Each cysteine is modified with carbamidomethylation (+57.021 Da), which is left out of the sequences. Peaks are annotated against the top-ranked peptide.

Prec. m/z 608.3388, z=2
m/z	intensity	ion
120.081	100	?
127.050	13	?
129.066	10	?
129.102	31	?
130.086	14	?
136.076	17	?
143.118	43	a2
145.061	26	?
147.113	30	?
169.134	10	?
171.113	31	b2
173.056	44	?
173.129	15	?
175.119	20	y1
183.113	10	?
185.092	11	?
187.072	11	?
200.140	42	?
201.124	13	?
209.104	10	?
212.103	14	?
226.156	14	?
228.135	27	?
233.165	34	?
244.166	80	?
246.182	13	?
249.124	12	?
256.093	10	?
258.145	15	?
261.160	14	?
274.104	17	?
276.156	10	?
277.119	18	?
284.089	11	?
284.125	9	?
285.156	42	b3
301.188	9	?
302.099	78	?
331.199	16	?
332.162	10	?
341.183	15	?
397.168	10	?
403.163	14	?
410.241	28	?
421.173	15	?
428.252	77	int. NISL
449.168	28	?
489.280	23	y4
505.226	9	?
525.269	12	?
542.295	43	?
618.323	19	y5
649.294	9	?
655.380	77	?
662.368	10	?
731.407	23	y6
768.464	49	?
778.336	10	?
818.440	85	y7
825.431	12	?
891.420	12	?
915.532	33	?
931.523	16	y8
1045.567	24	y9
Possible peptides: {"AVNISLENLSR": 0.99}
Mods: none
Formula: C51H90N16O18
Matched intensity: 25%
Bonds covered: 7 of 10
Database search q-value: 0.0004
From protein: DUF4132 domain-containing protein (HMPREF0397_1478, D5RE43)
Precursor neutral mass: 1214.663 Da

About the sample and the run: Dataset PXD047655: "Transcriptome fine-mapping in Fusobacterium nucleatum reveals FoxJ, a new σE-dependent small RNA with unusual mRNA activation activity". In terms of species, the sample is from Fusobacterium nucleatum subsp. nucleatum ATCC 23726. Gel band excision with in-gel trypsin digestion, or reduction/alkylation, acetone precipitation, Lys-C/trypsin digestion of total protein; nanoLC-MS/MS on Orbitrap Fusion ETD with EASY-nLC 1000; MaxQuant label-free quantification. Recorded for this sample: strain: ATCC 23726; material: cells; genome: NZ_CP028109.1. Cleaved with trypsin. Fragment spectra were generated by HCD and measured on Orbitrap Fusion.